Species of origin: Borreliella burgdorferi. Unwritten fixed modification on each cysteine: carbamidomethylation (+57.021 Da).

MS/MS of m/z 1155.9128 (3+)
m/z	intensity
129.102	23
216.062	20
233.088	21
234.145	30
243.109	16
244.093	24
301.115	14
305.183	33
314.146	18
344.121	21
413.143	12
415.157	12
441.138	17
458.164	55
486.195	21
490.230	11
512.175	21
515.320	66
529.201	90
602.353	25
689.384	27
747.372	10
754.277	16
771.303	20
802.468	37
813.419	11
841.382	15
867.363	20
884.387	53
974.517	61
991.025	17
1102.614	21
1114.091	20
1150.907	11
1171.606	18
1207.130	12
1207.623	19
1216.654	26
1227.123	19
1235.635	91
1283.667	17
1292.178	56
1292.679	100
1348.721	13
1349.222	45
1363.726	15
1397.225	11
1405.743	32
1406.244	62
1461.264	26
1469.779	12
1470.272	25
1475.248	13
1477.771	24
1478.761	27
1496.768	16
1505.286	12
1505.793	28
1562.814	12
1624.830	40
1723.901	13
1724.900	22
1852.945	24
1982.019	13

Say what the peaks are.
{"234.15": "y2", "305.18": "y3", "515.32": "y5", "602.35": "y6", "689.38": "y7", "802.47": "y8", "974.52": "y10", "1102.61": "y11", "1216.65": "y12", "1363.73": "y13", "1477.77": "y14", "1624.83": "y15", "1723.90": "y16", "1852.95": "y17", "991.03": "y18(2+)", "1114.09": "y20(2+)", "1171.61": "y21(2+)", "1207.13": "y22(2+)", "1235.64": "y23(2+)", "1292.18": "y24(2+)", "1348.72": "y25(2+)", "1405.74": "y26(2+)", "1469.78": "y27(2+)", "1505.29": "y28(2+)", "129.10": "y1-H2O", "1227.12": "y23-NH3(2+)", "1283.67": "y24-NH3(2+)", "1397.23": "y26-NH3(2+)", "1461.26": "y27-NH3(2+)", "1496.77": "y28-NH3(2+)", "243.11": "int. QN", "244.09": "int. DQ", "314.15": "int. QNA", "490.23": "int. EVFN", "1207.62": "y22(2+) 13C", "1292.68": "y24(2+) 13C", "1406.24": "y26(2+) 13C", "1470.27": "y27(2+) 13C", "1478.76": "y14 13C", "1505.79": "y28(2+) 13C", "1724.90": "y16 13C"}

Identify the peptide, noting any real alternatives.
(+42.01)-GDQNAQNLLGADFVKEVFNFNKGDISSPIASK
Assignment confidence: very high, 99%